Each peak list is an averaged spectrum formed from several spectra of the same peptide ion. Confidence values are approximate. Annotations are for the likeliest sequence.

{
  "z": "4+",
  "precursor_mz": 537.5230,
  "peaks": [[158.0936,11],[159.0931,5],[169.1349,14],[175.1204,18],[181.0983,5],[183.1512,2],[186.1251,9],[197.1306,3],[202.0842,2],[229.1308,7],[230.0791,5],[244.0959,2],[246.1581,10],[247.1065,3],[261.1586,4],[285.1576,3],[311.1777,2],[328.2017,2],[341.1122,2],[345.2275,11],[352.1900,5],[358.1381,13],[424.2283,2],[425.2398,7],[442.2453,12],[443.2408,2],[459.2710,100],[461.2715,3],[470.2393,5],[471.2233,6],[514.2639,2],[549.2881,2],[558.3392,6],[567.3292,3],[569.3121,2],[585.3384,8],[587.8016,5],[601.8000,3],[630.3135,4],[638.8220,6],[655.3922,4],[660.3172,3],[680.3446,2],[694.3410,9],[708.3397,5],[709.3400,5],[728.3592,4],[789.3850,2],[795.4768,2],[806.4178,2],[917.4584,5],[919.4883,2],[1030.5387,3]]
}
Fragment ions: y1-NH3 = 158.09 | internal-PV-CO = 169.13 | y1 = 175.12 | internal-PV = 197.13 | a2 = 202.08 | y2-NH3 = 229.13 | b2 = 230.08 | internal-DQ = 244.10 | y2 = 246.16 | internal-NVA = 285.16 | internal-PVN = 311.18 | y6^2+ = 328.20 | b3-NH3 = 341.11 | y3 = 345.23 | b3 = 358.14 | y4-NH3 = 442.25 | y4-NH3 M+1 = 443.24 | y4 = 459.27 | b4 = 471.22 | y5 = 558.34 | y6 = 655.39 | b6 = 728.36
Leading candidate: NDQLKEPM(cam)FFGQPVNVAR
Match probability: 98%
Next best: none found
Modified residues: carbamidomethylation on M8; Elemental formula: C95H147N27O28S; Intensity explained: 66%; Cleavages seen: 10 of 17; Source protein: Ribonucleoside-diphosphate reductase 1 subunit beta (nrdB, P69924)

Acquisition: Taxonomy: Escherichia coli. Fragmentation: HCD.